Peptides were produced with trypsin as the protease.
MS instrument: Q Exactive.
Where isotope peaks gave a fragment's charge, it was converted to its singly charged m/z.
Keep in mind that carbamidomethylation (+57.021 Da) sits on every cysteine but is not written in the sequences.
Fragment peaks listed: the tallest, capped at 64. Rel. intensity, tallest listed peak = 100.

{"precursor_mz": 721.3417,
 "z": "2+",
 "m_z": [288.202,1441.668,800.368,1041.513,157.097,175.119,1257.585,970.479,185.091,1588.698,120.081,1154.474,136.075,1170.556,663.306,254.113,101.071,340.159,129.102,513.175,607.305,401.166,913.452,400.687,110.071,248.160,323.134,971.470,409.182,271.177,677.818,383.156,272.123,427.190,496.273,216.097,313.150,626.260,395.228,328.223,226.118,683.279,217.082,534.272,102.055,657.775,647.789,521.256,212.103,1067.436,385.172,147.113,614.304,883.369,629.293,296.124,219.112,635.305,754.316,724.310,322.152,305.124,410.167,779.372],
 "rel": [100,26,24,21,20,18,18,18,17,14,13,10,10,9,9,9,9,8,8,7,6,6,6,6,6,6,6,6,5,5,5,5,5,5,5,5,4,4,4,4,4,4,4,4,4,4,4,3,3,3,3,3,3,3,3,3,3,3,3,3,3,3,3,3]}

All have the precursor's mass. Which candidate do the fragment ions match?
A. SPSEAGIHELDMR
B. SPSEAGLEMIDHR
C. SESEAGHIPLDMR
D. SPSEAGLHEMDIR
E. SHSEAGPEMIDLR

Answer: D (SPSEAGLHEMDIR). The number of matched b and y ions is 17 for A, 14 for B, 4 for C, 19 for D and 4 for E.

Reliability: very high
Marked peaks:
m/z 102.055: imm. E
m/z 110.071: imm. H
m/z 157.097: a2
m/z 175.119: y1
m/z 185.091: b2
m/z 217.082: internal SE
m/z 254.113: b3-H2O
m/z 271.177: y2-NH3
m/z 272.123: b3
m/z 288.202: y2
m/z 383.156: b4-H2O
m/z 385.172: internal PSEA
m/z 400.687: y6 2+
m/z 401.166: b4
m/z 513.175: internal HEMD
m/z 521.256: y9 2+
m/z 534.272: y4
m/z 629.293: y11 2+
m/z 663.306: y5
m/z 677.818: y12 2+
m/z 779.372: b8
m/z 800.368: y6
m/z 913.452: y7
m/z 970.479: y8
m/z 1041.513: y9
m/z 1154.474: b11
m/z 1170.556: y10
m/z 1257.585: y11
m/z 1441.668: prec